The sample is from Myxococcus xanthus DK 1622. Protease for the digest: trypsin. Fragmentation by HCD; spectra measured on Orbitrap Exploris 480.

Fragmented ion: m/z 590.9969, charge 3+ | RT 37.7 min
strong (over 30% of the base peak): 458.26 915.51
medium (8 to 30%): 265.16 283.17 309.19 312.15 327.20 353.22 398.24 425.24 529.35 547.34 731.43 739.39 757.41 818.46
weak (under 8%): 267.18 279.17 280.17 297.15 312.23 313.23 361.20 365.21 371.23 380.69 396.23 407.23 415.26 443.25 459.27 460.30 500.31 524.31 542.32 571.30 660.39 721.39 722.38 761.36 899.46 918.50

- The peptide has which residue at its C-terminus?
  R (arginine).

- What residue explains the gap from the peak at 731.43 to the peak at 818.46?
  The separation is 87.03, consistent with serine (S) at residue mass 87.03.

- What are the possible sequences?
  EVTLVNTVPSAMGALLR (confident, 99%)

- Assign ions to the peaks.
  y(9) (915.51), y(9)^2 (458.26), y(5) (529.35), y(8) (818.46), internal LVN (327.20), y(7) (731.43), b(4)-18 (425.24), b(7) (757.41), b(3)-18 (312.15), b(5)-18 (524.31), y(6) (660.39), a(4) (415.26), b(4) (443.25), b(5) (542.32)

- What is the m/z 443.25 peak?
  Ion b(4) is the peak at m/z 443.25: the first 4 residues (EVTL), charge 1+.

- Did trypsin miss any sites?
  No missed sites.

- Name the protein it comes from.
  Non-ribosomal peptide synthase MxaA (MXAN_4525, Q1D3T0), residues 765 to 781.

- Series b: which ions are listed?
  b4, b5 and b7.